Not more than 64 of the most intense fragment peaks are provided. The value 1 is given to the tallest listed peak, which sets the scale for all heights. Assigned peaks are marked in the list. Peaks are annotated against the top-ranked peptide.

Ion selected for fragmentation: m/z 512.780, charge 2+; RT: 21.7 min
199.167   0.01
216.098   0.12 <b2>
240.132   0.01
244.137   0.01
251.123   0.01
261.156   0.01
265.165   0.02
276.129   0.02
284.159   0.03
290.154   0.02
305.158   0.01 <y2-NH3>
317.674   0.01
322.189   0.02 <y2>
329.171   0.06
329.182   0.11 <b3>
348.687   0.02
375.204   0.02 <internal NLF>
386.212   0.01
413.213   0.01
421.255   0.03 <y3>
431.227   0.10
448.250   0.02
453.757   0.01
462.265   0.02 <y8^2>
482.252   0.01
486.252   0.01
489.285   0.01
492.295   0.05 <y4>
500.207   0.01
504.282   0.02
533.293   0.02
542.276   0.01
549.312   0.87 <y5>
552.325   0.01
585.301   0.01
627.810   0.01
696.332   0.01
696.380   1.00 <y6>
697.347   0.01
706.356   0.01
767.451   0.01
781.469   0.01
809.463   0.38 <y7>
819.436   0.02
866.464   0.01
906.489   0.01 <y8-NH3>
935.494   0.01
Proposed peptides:
  TNLFGAVFR, secure, 99%
PTMs: none
Elemental formula: C48H73N13O12
Species: Akkermansia muciniphila
Observed mass: 1023.545 Da

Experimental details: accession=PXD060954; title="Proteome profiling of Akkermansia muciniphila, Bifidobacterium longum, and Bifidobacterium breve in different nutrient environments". Sample: Akkermansia muciniphila ATCC BAA-835. Experimental condition: strain: ATCC BAA-835; treatment: monoculture; medium: BHI base medium; material: cell pellet; time: 24 h. The protease here was trypsin. MS instrument: timsTOF Pro.